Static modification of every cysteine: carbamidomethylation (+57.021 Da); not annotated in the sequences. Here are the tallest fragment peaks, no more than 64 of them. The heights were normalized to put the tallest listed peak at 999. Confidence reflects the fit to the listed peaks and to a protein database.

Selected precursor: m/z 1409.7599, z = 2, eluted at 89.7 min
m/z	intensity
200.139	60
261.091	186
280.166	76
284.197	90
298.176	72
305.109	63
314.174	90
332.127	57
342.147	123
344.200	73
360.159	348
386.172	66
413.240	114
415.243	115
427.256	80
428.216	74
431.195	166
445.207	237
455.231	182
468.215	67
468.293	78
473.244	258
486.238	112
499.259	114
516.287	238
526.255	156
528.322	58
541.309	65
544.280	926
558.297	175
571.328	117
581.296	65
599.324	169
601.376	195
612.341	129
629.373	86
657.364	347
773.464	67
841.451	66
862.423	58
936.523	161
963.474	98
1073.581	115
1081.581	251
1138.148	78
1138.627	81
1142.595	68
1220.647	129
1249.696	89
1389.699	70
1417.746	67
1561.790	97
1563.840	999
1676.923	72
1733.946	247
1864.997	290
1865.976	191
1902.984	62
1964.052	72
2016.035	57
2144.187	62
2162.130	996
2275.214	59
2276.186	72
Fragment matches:
m/z 601.376: y5
m/z 773.464: y7 +AT
m/z 936.523: y8 +Y
m/z 1073.581: y9 +H
m/z 1220.647: y10 +F
m/z 1563.840: y13 +PFV
m/z 1676.923: y14 +I
m/z 1733.946: y15 +G
m/z 1864.997: y16 +M
m/z 1964.052: y17 +V
m/z 1081.581: y19++ +PT
m/z 261.091: b2 +EM
m/z 360.159: b3 +V
m/z 473.244: b4 +L
m/z 544.280: b5 +A
m/z 657.364: b6 +L
m/z 1142.595: b11
m/z 342.147: b3-H2O
m/z 455.231: b4-H2O
m/z 516.287: a5
m/z 629.373: a6
m/z 280.166: int. PTV-H2O
m/z 284.197: int. VLA
m/z 298.176: int. PTV
m/z 344.200: int. MVL
m/z 486.238: int. PTVMG
m/z 599.324: int. PTVMGI
Proposed peptide: EMVLALPTVMGIPFVFHYATPMLIK (99%)
Mods: none; Monoisotopic mass: 2817.5035 Da; Source protein: Vitellogenin (PSYICH_LOCUS4159, A0A9P0GA57); Residues: 931-955; Taxon: Psylliodes chrysocephalus

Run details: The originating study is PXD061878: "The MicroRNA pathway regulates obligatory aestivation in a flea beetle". Sample source (organism): Psylliodes chrysocephalus. Recorded for this sample: material: whole body, adult females (pool of 4). Enzyme used for proteolysis: trypsin. The fragmentation method was HCD, and the measurements were made on Q Exactive.